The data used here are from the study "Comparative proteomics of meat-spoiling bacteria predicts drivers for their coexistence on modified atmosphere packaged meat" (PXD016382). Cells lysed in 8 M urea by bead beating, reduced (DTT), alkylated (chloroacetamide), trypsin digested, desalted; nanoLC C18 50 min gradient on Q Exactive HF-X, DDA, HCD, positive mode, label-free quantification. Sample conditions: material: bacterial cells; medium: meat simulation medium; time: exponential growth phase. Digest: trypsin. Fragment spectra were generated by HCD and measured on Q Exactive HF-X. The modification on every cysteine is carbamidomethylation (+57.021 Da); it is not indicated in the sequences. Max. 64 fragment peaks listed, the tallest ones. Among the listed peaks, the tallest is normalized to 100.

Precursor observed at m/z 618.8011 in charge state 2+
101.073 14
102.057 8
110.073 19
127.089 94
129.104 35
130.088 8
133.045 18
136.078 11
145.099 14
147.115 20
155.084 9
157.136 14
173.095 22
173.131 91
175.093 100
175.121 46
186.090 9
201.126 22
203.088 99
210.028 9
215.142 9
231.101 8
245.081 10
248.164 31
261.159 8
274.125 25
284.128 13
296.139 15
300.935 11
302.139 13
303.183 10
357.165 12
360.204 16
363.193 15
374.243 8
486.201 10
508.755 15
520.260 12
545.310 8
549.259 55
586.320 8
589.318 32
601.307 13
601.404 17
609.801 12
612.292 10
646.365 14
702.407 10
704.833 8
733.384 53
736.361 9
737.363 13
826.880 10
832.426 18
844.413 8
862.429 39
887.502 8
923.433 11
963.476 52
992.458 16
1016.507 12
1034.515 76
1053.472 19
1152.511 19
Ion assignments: {"y1": 147.115, "y2": 248.164, "y3": 363.193, "y5": 549.259, "y7": 733.384, "y8": 862.429, "y9": 963.476, "y10": 1034.515, "b2": 203.088, "b3": 274.125, "y1-H2O": 129.104, "y1-NH3": 130.088, "y6-NH3++": 302.139, "y8-H2O": 844.413, "y10-H2O": 1016.507, "y10-H2O++": 508.755, "b4-H2O": 357.165, "a2": 175.093, "p-H2O++": 609.801, "internal AT-CO": 145.099, "internal AT-H2O": 155.084, "internal AT": 173.095, "internal TE": 231.101, "internal ED": 245.081, "immonium E": 102.057}
Candidate: AMATELAGEDTK
Confidence: high
Mods: none | Chemical formula: C50H85N13O21S | Calculated mass: 1235.5704 Da | Error: +14.0 ppm | Bonds covered: 8 of 11 | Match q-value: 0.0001 | Protein match: Protein GrpE (grpE, A0A1D2LDY7)